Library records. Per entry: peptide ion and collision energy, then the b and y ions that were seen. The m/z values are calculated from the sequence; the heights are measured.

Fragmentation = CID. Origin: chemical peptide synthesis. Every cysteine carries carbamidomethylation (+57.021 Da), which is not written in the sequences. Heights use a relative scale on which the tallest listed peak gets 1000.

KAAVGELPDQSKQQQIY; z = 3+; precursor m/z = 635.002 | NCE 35
[182.081,40] = y(1)|[214.137,1] = b(5)++|[271.176,1] = b(3)|[295.165,57] = y(2)|[335.200,4] = b(7)++|[370.245,9] = b(4)|[383.727,2] = b(8)++|[404.222,3] = y(6)++|[423.224,22] = y(3)|[427.266,1] = b(5)|
[441.240,5] = b(9)++|[447.738,5] = y(7)++|[505.269,20] = b(10)++|[511.767,15] = y(8)++|[548.785,23] = b(11)++|[551.282,17] = y(4)|[556.309,30] = b(6)|[612.833,45] = b(12)++|[617.807,43] = y(10)++|[669.393,70] = b(7)|
[674.349,13] = y(11)++|[676.862,45] = b(13)++|[679.341,25] = y(5)|[738.870,1] = y(12)++|[740.891,119] = b(14)++|[766.446,1] = b(8)|[767.381,10] = y(13)++|[804.921,730] = b(15)++|[807.436,28] = y(6)|[861.463,1000] = b(16)++|
[881.473,8] = b(9)|[894.468,20] = y(7)|[1009.531,12] = b(10)|[1022.527,2] = y(8)|[1096.563,4] = b(11)|[1234.606,1] = y(10)

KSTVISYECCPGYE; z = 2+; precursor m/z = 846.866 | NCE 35
[311.124,45] = y(2)|[368.145,15] = y(3)|[390.219,6] = b(7)++|[416.250,26] = b(4)|[465.198,283] = y(4)|[529.334,152] = b(5)|[614.770,25] = b(10)++|[616.366,93] = b(6)|[625.229,85] = y(5)|[663.297,37] = b(11)++|
[691.808,52] = b(12)++|[773.339,1000] = b(13)++|[779.430,165] = b(7)|[785.259,118] = y(6)|[908.472,77] = b(8)|[914.302,83] = y(7)|[1068.503,80] = b(9)|[1077.365,82] = y(8)|[1164.397,233] = y(9)|[1228.534,436] = b(10)|
[1277.481,55] = y(10)|[1376.550,5] = y(11)|[1382.608,49] = b(12)|[1545.671,3] = b(13)|[1564.629,28] = y(13)

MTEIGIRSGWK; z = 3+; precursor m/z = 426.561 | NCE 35
[147.113,4] = y(1)|[167.100,1] = y(2)++|[233.095,79] = b(2)|[239.126,1] = y(4)++|[317.177,7] = y(5)++|[333.192,3] = y(2)|[362.138,17] = b(3)|[373.719,2] = y(6)++|[390.214,5] = y(3)|[402.230,109] = y(7)++|
[444.734,1] = b(8)++|[458.772,167] = y(8)++|[475.222,7] = b(4)|[477.246,5] = y(4)|[523.293,1000] = y(9)++|[532.244,6] = b(5)|[566.284,18] = b(10)++|[573.817,973] = y(10)++|[633.347,2] = y(5)|[645.328,1] = b(6)|
[746.431,1] = y(6)|[801.429,1] = b(7)|[803.452,6] = y(7)|[888.461,1] = b(8)|[916.536,1] = y(8)|[945.482,1] = b(9)

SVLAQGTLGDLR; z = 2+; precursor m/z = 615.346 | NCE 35
[175.119,13] = y(1)|[187.108,77] = b(2)|[288.203,156] = y(2)|[300.192,263] = b(3)|[366.206,6] = y(7)++|[371.229,236] = b(4)|[403.230,157] = y(3)|[430.235,111] = y(8)++|[460.251,682] = y(4)|[465.754,69] = y(9)++|
[499.287,186] = b(5)|[522.296,837] = y(10)++|[556.309,78] = b(6)|[573.336,283] = y(5)|[657.357,69] = b(7)|[674.383,214] = y(6)|[731.405,1000] = y(7)|[770.441,203] = b(8)|[827.462,87] = b(9)|[859.463,589] = y(8)|
[930.500,414] = y(9)|[942.489,80] = b(10)|[1043.584,139] = y(10)|[1055.573,54] = b(11)|[1142.653,1] = y(11)

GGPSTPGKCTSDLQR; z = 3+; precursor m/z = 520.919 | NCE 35
[175.119,6] = y(1)|[208.634,1] = y(3)++|[212.103,14] = b(3)|[266.148,3] = y(4)++|[299.135,17] = b(4)|[303.178,17] = y(2)|[309.664,8] = y(5)++|[341.680,5] = b(8)++|[360.188,14] = y(6)++|[400.183,146] = b(5)|
[416.262,44] = y(3)|[421.695,22] = b(9)++|[440.203,24] = y(7)++|[472.219,36] = b(10)++|[497.235,15] = b(6)|[504.251,10] = y(8)++|[531.289,88] = y(4)|[573.248,45] = b(12)++|[581.288,1000] = y(10)++|[618.321,97] = y(5)|
[629.790,21] = b(13)++|[631.812,197] = y(11)++|[675.328,57] = y(12)++|[682.352,8] = b(8)|[693.820,8] = b(14)++|[719.368,24] = y(6)|[723.854,31] = y(13)++|[752.365,3] = y(14)++|[842.383,6] = b(9)|[879.399,7] = y(7)|
[943.430,5] = b(10)|[1007.494,1] = y(8)|[1030.462,1] = b(11)|[1064.515,1] = y(9)|[1145.489,1] = b(12)|[1161.568,1] = y(10)|[1262.616,1] = y(11)

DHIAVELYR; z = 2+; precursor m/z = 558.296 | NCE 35
[175.119,10] = y(1)|[219.111,1] = b(4)++|[253.093,530] = b(2)|[268.645,1] = b(5)++|[290.658,1] = y(4)++|[338.182,51] = y(2)|[340.192,1] = y(5)++|[366.177,452] = b(3)|[389.708,1] = b(7)++|[432.253,2] = y(7)++|
[437.214,138] = b(4)|[451.266,86] = y(3)|[471.240,1] = b(8)++|[500.782,269] = y(8)++|[536.283,102] = b(5)|[580.309,233] = y(4)|[665.325,54] = b(6)|[679.377,315] = y(5)|[750.414,1000] = y(6)|[778.409,38] = b(7)|
[863.499,661] = y(7)|[941.473,21] = b(8)

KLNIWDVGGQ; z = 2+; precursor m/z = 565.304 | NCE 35
[204.098,37] = y(2)|[242.186,37] = b(2)|[261.119,229] = y(3)|[328.200,6] = b(5)++|[356.229,82] = b(3)|[360.188,118] = y(4)|[385.713,11] = b(6)++|[435.248,16] = b(7)++|[463.758,49] = b(8)++|[469.313,1000] = b(4)|
[475.215,315] = y(5)|[492.269,197] = b(9)++|[655.393,608] = b(5)|[661.294,620] = y(6)|[770.420,279] = b(6)|[774.378,133] = y(7)|[869.488,993] = b(7)|[888.421,53] = y(8)|[926.509,368] = b(8)|[983.531,442] = b(9)|
[1001.505,10] = y(9)

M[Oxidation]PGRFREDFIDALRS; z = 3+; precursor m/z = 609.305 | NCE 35
[188.121,2] = y(3)++|[245.095,26] = b(2)|[262.151,9] = y(2)|[302.117,5] = b(3)|[303.147,6] = b(5)++|[375.235,18] = y(3)|[381.197,29] = b(6)++|[411.229,27] = y(7)++|[445.719,35] = b(7)++|[446.272,439] = y(4)|
[458.218,42] = b(4)|[503.232,1000] = b(8)++|[533.264,263] = y(9)++|[561.299,136] = y(5)|[576.766,133] = b(9)++|[633.308,29] = b(10)++|[674.383,61] = y(6)|[690.822,652] = b(11)++|[726.340,100] = b(12)++|[761.388,8] = b(6)|
[782.882,71] = b(13)++|[791.410,30] = y(13)++|[821.452,624] = y(7)|[860.933,8] = b(14)++|[890.430,4] = b(7)|[936.479,17] = y(8)|[1005.457,4] = b(8)|[1065.521,22] = y(9)

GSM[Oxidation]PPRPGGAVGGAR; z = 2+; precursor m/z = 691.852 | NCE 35
[246.156,5] = y(2)|[292.096,9] = b(3)|[303.178,7] = y(3)|[322.677,4] = y(8)++|[360.199,49] = y(4)|[370.181,2] = b(7)++|[371.204,17] = y(9)++|[389.149,13] = b(4)|[449.254,32] = y(10)++|[459.267,68] = y(5)|
[462.721,6] = b(10)++|[486.202,12] = b(5)|[497.781,233] = y(11)++|[512.256,13] = b(11)++|[530.305,26] = y(6)|[546.307,977] = y(12)++|[569.277,18] = b(13)++|[587.326,85] = y(7)|[604.796,52] = b(14)++|[619.825,85] = y(13)++|
[642.303,453] = b(6)|[644.347,161] = y(8)|[739.356,32] = b(7)|[741.400,1000] = y(9)|[796.377,10] = b(8)|[853.398,26] = b(9)|[897.501,13] = y(10)|[924.436,76] = b(10)|[1023.504,146] = b(11)|[1080.526,46] = b(12)|
[1091.607,24] = y(12)|[1137.547,36] = b(13)|[1208.584,293] = b(14)

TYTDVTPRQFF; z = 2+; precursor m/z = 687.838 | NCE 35
[265.118,116] = b(2)|[313.155,46] = y(2)|[366.166,45] = b(3)|[398.211,5] = y(6)++|[441.213,10] = y(3)|[447.745,22] = y(7)++|[481.193,110] = b(4)|[505.259,13] = y(8)++|[531.764,36] = b(9)++|[555.783,212] = y(9)++|
[580.261,287] = b(5)|[597.314,40] = y(4)|[605.299,458] = b(10)++|[637.314,33] = y(10)++|[681.309,7] = b(6)|[694.367,812] = y(5)|[778.362,20] = b(7)|[795.415,1000] = y(6)|[894.483,155] = y(7)|[934.463,43] = b(8)|
[1009.510,164] = y(8)|[1062.521,84] = b(9)|[1110.558,348] = y(9)|[1209.590,20] = b(10)|[1273.621,1] = y(10)